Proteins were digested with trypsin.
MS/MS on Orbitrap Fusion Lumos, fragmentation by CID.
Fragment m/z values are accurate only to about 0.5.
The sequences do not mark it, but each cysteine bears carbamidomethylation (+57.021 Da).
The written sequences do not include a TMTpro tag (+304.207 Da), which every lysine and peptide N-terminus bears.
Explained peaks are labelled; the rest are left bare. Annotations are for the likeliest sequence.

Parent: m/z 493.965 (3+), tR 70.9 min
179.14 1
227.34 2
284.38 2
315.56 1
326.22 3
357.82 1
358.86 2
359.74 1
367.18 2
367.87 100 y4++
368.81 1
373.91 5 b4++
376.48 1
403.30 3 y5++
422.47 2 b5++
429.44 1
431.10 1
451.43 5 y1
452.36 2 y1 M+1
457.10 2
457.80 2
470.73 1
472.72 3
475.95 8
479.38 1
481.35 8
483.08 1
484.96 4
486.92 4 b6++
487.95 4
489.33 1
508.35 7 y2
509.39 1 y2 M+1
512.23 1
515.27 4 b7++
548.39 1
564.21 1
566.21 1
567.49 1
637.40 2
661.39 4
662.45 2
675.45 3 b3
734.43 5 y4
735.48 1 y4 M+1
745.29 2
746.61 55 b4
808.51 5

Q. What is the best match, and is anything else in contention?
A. IAWAPEGK
Assignment confidence: very high, 99%

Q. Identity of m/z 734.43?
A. What appears at m/z 734.43 is y4, namely the last 4 residues (PEGK), charge 1+.

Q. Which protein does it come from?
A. General transcription factor IIH subunit 1 (GTF2H1, P32780), residues 31 to 38.

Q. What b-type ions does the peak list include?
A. b3, b4, b5, b6 and b7.